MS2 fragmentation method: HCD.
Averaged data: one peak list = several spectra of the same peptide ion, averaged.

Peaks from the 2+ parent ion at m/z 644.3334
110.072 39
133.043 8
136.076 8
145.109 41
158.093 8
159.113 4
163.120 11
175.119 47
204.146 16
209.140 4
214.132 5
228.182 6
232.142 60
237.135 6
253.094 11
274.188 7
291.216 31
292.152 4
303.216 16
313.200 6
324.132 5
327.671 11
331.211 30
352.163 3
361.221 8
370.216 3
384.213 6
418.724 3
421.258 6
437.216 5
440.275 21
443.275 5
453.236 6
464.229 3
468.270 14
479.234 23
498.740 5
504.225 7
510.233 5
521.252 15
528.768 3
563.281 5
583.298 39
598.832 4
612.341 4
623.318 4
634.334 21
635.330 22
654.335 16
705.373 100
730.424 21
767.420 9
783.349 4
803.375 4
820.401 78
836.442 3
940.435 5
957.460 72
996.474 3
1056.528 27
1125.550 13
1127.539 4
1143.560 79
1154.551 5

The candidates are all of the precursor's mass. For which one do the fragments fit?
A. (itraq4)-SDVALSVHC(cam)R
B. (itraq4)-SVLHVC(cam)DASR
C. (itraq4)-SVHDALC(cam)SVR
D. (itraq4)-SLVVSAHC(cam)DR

C
A count of matched b and y ions gives 4 for A, 7 for B, 20 for C and 4 for D.

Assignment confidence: confident
Assignments: 175.12 [y1]; 274.19 [y2]; 361.22 [y3]; 521.25 [y4]; 634.33 [y5]; 705.37 [y6]; 820.40 [y7]; 957.46 [y8]; 479.23 [y8^2+]; 1056.53 [y9]; 528.77 [y9^2+]; 232.14 [b1]; 331.21 [b2]; 468.27 [b3]; 583.30 [b4]; 654.34 [b5]; 327.67 [b5^2+]; 767.42 [b6]; 384.21 [b6^2+]; 464.23 [b7^2+]; 158.09 [y1-NH3]; 504.23 [y4-NH3]; 803.38 [y7-NH3]; 940.44 [y8-NH3]; 313.20 [b2-H2O]; 996.47 [b8-H2O]; 498.74 [b8-H2O^2+]; 204.15 [a1]; 303.22 [a2]; 440.28 [a3]; 635.33 [precursor-H2O^2+]; 209.14 [internal-VH-CO]; 237.14 [internal-VH]; 253.09 [internal-HD]; 324.13 [internal-HDA]; 352.16 [internal-VHD]; 437.22 [internal-HDAL]; 110.07 [imm H]; 133.04 [imm C(cam)]; 145.11 [whole tag]